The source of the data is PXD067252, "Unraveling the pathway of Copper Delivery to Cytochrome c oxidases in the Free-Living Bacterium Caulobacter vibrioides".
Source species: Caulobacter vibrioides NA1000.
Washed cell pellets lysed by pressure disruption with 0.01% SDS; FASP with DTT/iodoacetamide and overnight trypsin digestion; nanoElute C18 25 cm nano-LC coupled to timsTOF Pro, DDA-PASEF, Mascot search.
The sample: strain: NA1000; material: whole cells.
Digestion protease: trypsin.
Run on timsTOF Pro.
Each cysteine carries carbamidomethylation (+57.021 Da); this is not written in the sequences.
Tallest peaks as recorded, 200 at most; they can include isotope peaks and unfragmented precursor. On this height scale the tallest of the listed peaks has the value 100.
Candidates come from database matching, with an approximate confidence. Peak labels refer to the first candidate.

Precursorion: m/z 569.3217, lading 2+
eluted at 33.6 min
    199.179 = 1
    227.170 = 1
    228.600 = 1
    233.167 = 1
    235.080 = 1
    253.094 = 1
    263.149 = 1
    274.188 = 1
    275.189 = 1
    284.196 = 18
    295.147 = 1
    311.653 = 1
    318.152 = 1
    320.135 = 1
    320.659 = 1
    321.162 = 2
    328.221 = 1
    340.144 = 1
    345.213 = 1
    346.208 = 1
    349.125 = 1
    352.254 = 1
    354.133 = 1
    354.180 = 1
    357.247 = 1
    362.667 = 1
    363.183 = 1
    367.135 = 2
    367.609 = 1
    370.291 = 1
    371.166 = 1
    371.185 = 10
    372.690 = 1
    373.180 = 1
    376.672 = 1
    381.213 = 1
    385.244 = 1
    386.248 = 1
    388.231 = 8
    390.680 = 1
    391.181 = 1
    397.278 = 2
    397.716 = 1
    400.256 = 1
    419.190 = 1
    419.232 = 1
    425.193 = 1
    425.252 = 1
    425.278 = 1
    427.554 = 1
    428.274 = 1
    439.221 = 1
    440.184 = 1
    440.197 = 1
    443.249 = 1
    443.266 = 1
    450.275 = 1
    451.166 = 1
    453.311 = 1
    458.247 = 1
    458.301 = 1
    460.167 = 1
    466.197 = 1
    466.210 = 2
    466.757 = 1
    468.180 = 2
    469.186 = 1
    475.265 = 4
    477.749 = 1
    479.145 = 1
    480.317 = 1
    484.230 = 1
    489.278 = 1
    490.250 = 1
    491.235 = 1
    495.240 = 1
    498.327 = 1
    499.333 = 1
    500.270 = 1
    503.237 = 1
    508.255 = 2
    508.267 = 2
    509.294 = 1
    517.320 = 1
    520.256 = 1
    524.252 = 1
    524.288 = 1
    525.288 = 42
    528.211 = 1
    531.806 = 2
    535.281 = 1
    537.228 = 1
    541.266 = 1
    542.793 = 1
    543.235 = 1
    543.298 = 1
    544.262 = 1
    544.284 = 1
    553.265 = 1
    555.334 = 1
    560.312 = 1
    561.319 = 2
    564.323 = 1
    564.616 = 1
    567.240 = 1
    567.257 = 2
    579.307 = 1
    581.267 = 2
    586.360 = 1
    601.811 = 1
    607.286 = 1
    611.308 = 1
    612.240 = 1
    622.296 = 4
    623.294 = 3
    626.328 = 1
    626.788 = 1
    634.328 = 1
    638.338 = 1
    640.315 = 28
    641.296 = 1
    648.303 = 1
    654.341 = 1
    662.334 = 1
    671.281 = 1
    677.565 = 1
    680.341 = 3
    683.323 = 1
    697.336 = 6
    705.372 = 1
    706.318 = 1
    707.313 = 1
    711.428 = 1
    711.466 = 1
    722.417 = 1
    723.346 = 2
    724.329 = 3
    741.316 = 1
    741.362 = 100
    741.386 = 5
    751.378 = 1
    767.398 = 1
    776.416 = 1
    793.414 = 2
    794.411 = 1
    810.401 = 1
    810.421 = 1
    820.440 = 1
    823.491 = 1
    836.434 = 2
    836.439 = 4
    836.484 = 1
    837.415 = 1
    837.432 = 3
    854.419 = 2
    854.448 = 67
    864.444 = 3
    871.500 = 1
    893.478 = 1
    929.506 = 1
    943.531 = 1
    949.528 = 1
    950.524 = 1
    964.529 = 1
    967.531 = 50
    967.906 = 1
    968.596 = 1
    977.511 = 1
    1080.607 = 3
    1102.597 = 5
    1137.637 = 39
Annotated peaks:
274.19 → y2
388.23 → y3
525.29 → y4
640.32 → y5
320.66 → y5++
741.36 → y6
371.19 → y6++
854.45 → y7
967.53 → y8
1080.61 → y9
284.20 → b3
397.28 → b4
498.33 → b5
864.44 → b8
508.27 → y4-NH3
622.30 → y5-H2O
311.65 → y5-H2O++
723.35 → y6-H2O
724.33 → y6-NH3
362.67 → y6-NH3++
836.44 → y7-H2O
837.43 → y7-NH3
949.53 → y8-H2O
475.27 → y8-H2O++
531.81 → y9-H2O++
480.32 → b5-H2O
560.31 → parent-H2O++
1137.64 → parent
253.09 → int DH
328.22 → int LIT
367.14 → int DHN
443.25 → int LITD
468.18 → int TDHN
469.19 → int TDHN isotope
623.29 → y5-H2O isotope
950.52 → y8-H2O isotope
Best hit: GILITDHNVR, 99%
PTMs: none | Elemental formula: C49H84N16O15 | Calculated mass: 1136.6302 Da | Precursor error: -1.2 ppm | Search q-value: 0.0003 | Protein: Lipopolysaccharide export system ATP-binding protein LptB (CCNA_03714, A0A0H3CCX7) | Protein positions: 195-204 | Organism: Caulobacter vibrioides | Cleavage: one end was not made by the enzyme | Residues whose order the peaks leave open: V9-R10